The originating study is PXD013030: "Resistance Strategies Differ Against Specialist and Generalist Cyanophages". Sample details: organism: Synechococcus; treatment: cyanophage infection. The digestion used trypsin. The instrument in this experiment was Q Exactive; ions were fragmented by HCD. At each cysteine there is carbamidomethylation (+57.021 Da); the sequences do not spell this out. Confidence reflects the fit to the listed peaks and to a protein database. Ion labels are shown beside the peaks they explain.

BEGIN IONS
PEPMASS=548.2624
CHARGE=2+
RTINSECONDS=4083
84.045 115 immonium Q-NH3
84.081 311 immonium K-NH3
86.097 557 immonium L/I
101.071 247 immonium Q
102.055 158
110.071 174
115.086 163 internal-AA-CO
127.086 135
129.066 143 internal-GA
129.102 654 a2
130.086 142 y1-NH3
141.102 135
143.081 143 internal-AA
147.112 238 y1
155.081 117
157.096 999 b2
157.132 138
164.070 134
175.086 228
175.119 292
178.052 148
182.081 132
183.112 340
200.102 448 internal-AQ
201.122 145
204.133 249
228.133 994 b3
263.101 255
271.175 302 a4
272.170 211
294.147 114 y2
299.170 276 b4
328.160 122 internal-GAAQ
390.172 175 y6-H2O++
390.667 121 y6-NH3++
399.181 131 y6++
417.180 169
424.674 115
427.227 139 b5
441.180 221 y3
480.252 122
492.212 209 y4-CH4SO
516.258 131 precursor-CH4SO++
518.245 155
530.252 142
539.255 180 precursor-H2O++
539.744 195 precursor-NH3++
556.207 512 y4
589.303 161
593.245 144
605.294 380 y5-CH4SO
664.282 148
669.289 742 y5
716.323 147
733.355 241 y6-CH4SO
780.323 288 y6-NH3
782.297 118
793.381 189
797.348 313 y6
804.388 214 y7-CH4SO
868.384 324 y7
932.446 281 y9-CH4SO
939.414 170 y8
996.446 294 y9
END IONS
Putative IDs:
1. VGAAQIDM[Oxidation]M[Oxidation]K, 99%
Modified residues: oxidation on M8 and oxidation on M9
Chemical formula: C44H78N12O16S2
Theoretical neutral mass: 1094.5100 Da
Precursor error: +0.2 ppm
Share of listed intensity explained: 71%
Cleavages seen: 9 of 9
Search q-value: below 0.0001
Neutral mass: 1094.510 Da